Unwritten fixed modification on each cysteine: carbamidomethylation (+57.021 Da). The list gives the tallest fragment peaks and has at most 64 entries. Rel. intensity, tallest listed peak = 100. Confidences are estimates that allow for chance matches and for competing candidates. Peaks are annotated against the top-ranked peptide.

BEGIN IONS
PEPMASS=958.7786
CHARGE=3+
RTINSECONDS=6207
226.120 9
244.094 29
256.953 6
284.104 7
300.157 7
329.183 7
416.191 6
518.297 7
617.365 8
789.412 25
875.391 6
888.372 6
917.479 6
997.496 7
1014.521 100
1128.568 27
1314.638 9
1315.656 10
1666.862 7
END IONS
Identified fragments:
- y4, 518.297
- y5, 617.365
- y7, 789.412
- y8, 917.479
- y9, 1014.521
- y10, 1128.568
- y11, 1314.638
- b3, 244.094
- b9, 888.372
- y9-17, 997.496
- PQ internal, 226.120
- PGFN internal, 416.191
First choice: DAGLDDPGFNSGSLDVWNPQGDVTIER - probable
Modifications: none; Chemical formula: C123H184N34O46; Calculated monoisotopic mass: 2873.3104 Da; Mass error: +1.2 ppm; Matched intensity: 83%; Cleavages seen: 9 of 26; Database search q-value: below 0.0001

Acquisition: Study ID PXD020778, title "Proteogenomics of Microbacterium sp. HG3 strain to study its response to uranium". The specimen is from Microbacterium sp. Peptides were produced with trypsin as the protease. Measurements were performed with Q Exactive HF as the instrument.